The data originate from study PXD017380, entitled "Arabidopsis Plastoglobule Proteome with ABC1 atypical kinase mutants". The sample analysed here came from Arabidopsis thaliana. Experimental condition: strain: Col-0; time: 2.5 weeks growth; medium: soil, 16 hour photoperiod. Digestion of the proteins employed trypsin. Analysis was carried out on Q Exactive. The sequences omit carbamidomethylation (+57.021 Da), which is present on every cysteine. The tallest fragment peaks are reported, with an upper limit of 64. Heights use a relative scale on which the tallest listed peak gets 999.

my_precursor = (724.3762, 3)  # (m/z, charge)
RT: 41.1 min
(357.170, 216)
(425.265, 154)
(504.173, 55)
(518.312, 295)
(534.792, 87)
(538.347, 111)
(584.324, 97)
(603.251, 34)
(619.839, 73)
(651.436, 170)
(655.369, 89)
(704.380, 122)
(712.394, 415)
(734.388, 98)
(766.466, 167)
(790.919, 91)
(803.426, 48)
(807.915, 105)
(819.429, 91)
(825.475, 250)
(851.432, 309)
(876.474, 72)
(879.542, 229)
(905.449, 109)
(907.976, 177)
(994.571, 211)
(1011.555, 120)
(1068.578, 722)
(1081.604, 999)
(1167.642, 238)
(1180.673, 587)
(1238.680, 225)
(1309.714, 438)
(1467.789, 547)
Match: DAAVISM[Oxidation]GTEVSDLDLLHIR - 0.99
Calculated monoisotopic mass: 2170.0940 Da
Cleavages seen: 13 of 19
Protein: Probable nucleolar protein 5-2 (NOP5-2, Q9MAB3)
Annotation:
mz,ion
1081.604,y9
1180.673,y10
1467.789,y13
1309.714,y11
851.432,y15²⁺
879.542,y7
994.571,y8
907.976,y16²⁺
651.436,y5
766.466,y6
425.265,y3
538.347,y4
807.915,y14²⁺
734.388,y13²⁺
819.429,y15-CH4SO²⁺
655.369,y11²⁺
Looks chimeric with: AGSM[Oxidation]DNGDGIAVGWLGHPVFR/3 at m/z 724.68, with y4 518.312, y6 712.394, y7 825.475, y8 1011.555, y9 1068.578, y10 1167.642, y11 1238.680